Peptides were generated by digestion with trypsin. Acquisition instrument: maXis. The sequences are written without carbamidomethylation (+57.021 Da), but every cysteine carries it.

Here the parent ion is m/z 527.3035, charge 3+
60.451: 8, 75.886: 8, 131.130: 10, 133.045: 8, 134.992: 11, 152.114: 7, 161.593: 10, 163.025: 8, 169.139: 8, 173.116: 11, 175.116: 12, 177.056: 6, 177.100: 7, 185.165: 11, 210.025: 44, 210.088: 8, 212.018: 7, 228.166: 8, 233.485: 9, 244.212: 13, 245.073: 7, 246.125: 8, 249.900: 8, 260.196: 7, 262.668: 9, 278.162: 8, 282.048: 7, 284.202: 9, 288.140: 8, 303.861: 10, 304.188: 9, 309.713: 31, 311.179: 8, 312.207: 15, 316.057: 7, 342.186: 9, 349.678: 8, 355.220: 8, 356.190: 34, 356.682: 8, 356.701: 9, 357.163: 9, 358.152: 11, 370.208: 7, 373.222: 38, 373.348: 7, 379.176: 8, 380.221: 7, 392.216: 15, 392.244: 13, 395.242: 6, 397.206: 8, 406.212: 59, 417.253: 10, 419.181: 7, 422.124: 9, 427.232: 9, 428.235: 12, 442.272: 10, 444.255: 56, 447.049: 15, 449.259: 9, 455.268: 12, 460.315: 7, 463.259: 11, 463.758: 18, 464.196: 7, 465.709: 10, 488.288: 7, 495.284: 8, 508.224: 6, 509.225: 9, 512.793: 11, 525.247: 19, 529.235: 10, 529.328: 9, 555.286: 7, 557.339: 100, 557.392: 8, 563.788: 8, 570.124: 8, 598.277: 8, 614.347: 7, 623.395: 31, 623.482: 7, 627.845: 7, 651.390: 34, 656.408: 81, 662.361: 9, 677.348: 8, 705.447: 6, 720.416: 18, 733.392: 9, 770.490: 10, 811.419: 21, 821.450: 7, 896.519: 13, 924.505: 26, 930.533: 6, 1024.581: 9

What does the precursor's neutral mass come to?
M = (m/z − 1.00728) × 3 = 1578.889 Da.

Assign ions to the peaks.
175.12 [y1]; 373.22 [y3]; 444.26 [y4]; 557.34 [y5]; 656.41 [y6]; 342.19 [b4]; 455.27 [b5]; 651.39 [b7]; 811.42 [b8]; 406.21 [b8++]; 924.51 [b9]; 356.19 [y3-NH3]; 427.23 [y4-NH3]; 397.21 [b8-H2O++]; 623.40 [a7]

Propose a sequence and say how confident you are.
- GAGRLPVCIVLAPTR, 0.99

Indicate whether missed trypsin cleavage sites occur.
1 skipped, after R4.

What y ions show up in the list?
y1, y3, y4, y5 and y6.